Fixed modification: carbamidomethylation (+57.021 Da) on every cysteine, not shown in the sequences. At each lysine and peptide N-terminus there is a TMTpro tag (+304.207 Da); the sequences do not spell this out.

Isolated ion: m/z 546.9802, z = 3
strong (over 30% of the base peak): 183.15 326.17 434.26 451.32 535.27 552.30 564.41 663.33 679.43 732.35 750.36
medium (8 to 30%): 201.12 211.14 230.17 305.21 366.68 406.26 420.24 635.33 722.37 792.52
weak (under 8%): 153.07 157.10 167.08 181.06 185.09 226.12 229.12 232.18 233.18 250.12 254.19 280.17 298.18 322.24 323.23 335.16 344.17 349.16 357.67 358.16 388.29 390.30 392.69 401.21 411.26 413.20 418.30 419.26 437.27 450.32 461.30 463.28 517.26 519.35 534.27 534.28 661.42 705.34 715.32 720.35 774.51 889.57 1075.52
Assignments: 157.10 = internal SP-CO | 167.08 = internal SP-H2O | 183.15 = internal PL-CO | 185.09 = internal SP | 201.12 = internal LD-CO | 211.14 = internal PL | 229.12 = internal LD | 280.17 = internal SPL-H2O | 298.18 = internal SPL | 305.21 = cleaved tag | 326.17 = internal PLD | 413.20 = internal SPLD | 420.24 = b1 | 451.32 = y1 | 517.26 = b2-H2O | 535.27 = b2 | 564.41 = y2 | 635.33 = a3 | 661.42 = y3-H2O | 663.33 = b3 | 679.43 = y3 | 722.37 = a4 | 732.35 = b4-H2O | 750.36 = b4 | 774.51 = y4-H2O | 792.52 = y4 | 889.57 = y5 | 1075.52 = b7
Proposed peptides:
- DDQSPLDIK, confident
Mods: only the fixed ones
Elemental formula: C59[13C]14H121N13[15N]4O24
Theoretical neutral mass: 1637.9121 Da
Backbone bonds with an ion: 8 of 8
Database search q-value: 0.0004
Source protein: Microtubule-associated protein 2 (Map2, P15146)
Residues: 1048-1056
Protein's organism: Rattus norvegicus

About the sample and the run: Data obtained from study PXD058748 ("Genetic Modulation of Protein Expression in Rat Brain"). Sample organism: Rattus norvegicus. Sample details: material: whole brain. Peptides were generated by digestion with trypsin. Mass spectrometer Orbitrap Fusion, fragmentation HCD.